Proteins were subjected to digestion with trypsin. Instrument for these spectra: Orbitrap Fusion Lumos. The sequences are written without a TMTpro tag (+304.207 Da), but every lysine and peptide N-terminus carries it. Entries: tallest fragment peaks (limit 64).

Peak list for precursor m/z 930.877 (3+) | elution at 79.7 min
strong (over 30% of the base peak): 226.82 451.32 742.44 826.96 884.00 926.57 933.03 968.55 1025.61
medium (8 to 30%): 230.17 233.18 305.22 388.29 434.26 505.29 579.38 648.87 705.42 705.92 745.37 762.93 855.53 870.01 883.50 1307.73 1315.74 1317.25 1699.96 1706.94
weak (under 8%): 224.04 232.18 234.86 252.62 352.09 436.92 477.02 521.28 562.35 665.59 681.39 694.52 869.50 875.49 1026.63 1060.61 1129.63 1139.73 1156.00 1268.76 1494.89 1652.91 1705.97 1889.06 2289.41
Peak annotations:
451.32  y1+
579.38  y2+
742.44  y3+
855.53  y4+
926.57  y5+
1494.89  y10+
434.26  b1+
521.28  b2+
648.87  b6++
705.42  b7++
1652.91  b9+
826.96  b9++
883.50  b10++
933.03  b11++
968.55  b12++
562.35  y2-NH3+
305.22  whole tag
705.92  b7++ isotope
884.00  b10++ isotope
Best candidate: ESTQNKLNEIVAIYQK
Confidence: 0.99
Calculated monoisotopic mass: 2789.6109 Da
Backbone bonds with an ion: 11 of 15
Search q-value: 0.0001
Stretches of unproven order: T3-K6, N8-E9